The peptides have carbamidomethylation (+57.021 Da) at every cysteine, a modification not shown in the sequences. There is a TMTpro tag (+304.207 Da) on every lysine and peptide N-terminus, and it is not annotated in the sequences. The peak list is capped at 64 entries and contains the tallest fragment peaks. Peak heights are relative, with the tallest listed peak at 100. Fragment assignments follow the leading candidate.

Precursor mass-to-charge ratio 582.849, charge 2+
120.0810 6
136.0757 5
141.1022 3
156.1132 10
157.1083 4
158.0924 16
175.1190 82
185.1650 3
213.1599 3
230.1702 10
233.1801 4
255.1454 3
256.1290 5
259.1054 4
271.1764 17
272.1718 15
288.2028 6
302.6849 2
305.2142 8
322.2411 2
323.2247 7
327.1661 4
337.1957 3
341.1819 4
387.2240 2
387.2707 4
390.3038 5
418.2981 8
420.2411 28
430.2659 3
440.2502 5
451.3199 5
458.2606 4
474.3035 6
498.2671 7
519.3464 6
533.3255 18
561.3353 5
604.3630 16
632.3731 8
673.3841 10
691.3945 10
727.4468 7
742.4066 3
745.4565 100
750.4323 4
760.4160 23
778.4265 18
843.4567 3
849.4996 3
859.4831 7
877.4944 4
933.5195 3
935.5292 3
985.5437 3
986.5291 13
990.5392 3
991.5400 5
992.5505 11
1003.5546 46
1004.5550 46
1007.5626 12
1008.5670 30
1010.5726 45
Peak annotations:
  175.1190 y1+ +R
  288.2028 y2+ +L
  387.2707 y3+ +V
  474.3035 y4+ +S
  561.3353 y5+ +S
  632.3731 y6+ +A
  745.4565 y7+ +L
  420.2411 b1+ +D
  533.3255 b2+ +L
  604.3630 b3+ +A
  691.3945 b4+ +S
  778.4265 b5+ +S
  877.4944 b6+ +V
  157.1083 y1-H2O+
  158.0924 y1-NH3+
  271.1764 y2-NH3+
  727.4468 y7-H2O+
  673.3841 b4-H2O+
  760.4160 b5-H2O+
  859.4831 b6-H2O+
  750.4323 a5+
  849.4996 a6+
  185.1650 internal VL-CO
  213.1599 internal VL
  387.2240 internal SSVL
  305.2142 intact tag
Proposed peptide: DLASSVLR
Certainty: 99%
Chemical formula: C44[13C]7H90N12[15N]2O16; Monoisotopic mass: 1163.6835 Da; Bonds covered: 7 of 7; Taxon: Rattus norvegicus; Measured neutral mass: 1163.683 Da

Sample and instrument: The specimen is from Rattus norvegicus. Experimental condition: material: whole brain. The proteins had been digested by trypsin. The instrument was Orbitrap Fusion, and the fragmentation method was HCD.